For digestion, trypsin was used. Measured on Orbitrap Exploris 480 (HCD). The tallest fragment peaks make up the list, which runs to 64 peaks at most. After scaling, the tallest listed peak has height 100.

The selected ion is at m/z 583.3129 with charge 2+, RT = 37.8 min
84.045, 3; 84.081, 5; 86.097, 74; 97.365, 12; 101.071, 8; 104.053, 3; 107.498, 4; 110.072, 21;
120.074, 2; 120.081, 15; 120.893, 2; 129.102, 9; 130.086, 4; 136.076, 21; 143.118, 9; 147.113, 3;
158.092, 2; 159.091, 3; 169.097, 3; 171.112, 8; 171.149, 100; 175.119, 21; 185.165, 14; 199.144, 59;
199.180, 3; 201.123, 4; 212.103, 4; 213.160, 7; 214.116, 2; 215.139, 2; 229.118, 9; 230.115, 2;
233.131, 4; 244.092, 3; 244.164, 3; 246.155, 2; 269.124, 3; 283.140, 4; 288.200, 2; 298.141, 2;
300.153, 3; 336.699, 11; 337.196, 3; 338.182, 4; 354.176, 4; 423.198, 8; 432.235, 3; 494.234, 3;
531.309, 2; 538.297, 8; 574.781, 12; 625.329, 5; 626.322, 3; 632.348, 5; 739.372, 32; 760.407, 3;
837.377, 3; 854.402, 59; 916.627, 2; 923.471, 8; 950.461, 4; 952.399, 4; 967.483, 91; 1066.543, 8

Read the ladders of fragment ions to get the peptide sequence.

The precursor has m/z 583.3129 and charge 2+, which gives a neutral mass of 1164.611 Da.

From the C-terminus, the y series, with water plus one proton (19.018) as its origin:
y1 175.119: +156.101 = R
y2 338.182: +163.063 = Y
y4 538.297: +200.115 = a gap that fits L/I + S, or T + V (order open)
y5 625.329: +87.032 = S
y6 739.372: +114.043 = N
y7 854.402: +115.030 = D
y8 967.483: +113.081 = L/I
y9 1066.543: +99.060 = V
Going from the last y ion to the whole peptide (MH+): 99.08 = V

So far the sequence reads VVLDNS{200.115}YR, with masses in place of the unread parts. L = Leu or Ile.

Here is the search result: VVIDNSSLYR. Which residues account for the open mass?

The gap of 200.115 is SL, calculated 200.116.
Whole peptide: calculated 1164.614 Da, measured 1164.611.

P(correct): 0.99
Matched peaks:
- immonium L/I, 86.10
- immonium Y, 136.08
- y1-NH3+, 158.09
- a2+, 171.15
- y1+, 175.12
- internal-VI-CO, 185.17
- b2+, 199.14
- internal-SL, 201.12
- internal-VI, 213.16
- internal-ID, 229.12
- y2+, 338.18
- y4+, 538.30
- y5+, 625.33
- y6+, 739.37
- y7-NH3+, 837.38
- y7+, 854.40
- y8-NH3+, 950.46
- y8+, 967.48
- y9+, 1066.54